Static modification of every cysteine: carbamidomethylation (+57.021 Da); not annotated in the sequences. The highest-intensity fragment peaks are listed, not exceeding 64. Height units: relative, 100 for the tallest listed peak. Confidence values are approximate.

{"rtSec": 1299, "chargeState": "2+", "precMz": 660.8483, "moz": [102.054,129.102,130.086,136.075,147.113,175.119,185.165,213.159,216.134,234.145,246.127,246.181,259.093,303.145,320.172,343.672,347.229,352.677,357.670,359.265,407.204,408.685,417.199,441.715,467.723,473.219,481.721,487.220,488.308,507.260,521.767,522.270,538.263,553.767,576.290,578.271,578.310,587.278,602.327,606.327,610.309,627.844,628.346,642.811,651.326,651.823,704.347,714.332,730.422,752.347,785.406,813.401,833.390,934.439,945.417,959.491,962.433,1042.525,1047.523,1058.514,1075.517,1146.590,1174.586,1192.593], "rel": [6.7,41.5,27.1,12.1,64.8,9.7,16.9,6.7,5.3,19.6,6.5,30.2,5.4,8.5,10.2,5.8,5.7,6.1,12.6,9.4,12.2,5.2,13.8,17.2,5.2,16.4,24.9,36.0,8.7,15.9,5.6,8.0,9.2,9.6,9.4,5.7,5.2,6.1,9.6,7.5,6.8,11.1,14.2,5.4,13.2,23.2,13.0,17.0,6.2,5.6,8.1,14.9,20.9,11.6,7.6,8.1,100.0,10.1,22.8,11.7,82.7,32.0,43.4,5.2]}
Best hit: YRQQQEELVK, 99%
Elemental formula: C57H93N17O19; Measured neutral mass: 1319.682 Da
Peak labels: 102.054 = immonium E; 129.102 = y1-H2O; 130.086 = y1-NH3; 136.075 = immonium Y; 147.113 = y1; 185.165 = internal LV-CO; 213.159 = internal LV; 246.181 = y2; 259.093 = internal EE; 303.145 = b2-NH3; 320.172 = b2; 343.672 = b5-H2O++; 352.677 = b5++; 359.265 = y3; 408.685 = b6-NH3++; 417.199 = b6++; 481.721 = b7++; 488.308 = y4; 538.263 = b8++; 576.290 = b4; 704.347 = b5; 833.390 = b6; 934.439 = a7; 962.433 = b7; 1047.523 = a8; 1075.517 = b8; 1146.590 = a9; 1174.586 = b9

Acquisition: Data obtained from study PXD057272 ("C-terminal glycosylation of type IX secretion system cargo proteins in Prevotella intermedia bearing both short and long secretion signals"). The sample under study is from Prevotella intermedia ATCC 25611 = DSM 20706. The sample: strain: ATCC 25611; medium: brain-heart infusion and tryptic soy broth with hemin, vitamin K and cysteine; time: 24 h growth. Proteins were digested with trypsin. The data come from Orbitrap Fusion Lumos.